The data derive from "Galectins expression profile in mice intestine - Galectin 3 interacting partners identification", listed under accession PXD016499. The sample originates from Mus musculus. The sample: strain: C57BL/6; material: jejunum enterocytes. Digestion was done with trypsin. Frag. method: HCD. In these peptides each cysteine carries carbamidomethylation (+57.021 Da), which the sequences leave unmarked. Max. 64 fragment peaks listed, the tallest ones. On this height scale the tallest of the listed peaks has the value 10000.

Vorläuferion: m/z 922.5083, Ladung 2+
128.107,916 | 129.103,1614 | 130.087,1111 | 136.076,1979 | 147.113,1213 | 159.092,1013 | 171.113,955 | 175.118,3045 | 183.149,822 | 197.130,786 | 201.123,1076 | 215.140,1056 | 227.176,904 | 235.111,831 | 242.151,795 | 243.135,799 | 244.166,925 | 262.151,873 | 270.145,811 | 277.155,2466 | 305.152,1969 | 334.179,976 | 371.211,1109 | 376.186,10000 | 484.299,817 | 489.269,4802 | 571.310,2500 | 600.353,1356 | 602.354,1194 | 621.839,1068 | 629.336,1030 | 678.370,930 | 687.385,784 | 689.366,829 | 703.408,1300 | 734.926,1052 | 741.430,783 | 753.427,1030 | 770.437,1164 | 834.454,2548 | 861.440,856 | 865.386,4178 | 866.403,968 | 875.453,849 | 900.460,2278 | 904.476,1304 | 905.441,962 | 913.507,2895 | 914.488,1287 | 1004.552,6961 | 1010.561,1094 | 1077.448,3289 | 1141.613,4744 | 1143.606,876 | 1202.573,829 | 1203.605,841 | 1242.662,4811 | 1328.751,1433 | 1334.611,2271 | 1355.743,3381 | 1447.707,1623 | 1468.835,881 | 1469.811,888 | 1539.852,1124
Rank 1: (+42.01)-VYAILTHGIFSGPAISR 85%
Mods: acetylation on the N-terminus
Chemical formula: C86H134N22O23
Monoisotopic mass: 1842.9992 Da
Bond coverage: 11 of 16
Fragment ions:
136.076 → imm. Y
171.113 → int GI
175.118 → y1
197.130 → int LT-18
201.123 → int IS
215.140 → int LT
227.176 → int IL
262.151 → y2
277.155 → a2
305.152 → b2
376.186 → b3
489.269 → b4
571.310 → y11^2
600.353 → y6
602.354 → b5
621.839 → y12^2
678.370 → y13^2
687.385 → y7
703.408 → b6
734.926 → y14^2
770.437 → y15^2
834.454 → y8
913.507 → p-18^2
1004.552 → y10
1010.561 → b9
1141.613 → y11
1242.662 → y12
1355.743 → y13
1468.835 → y14
1539.852 → y15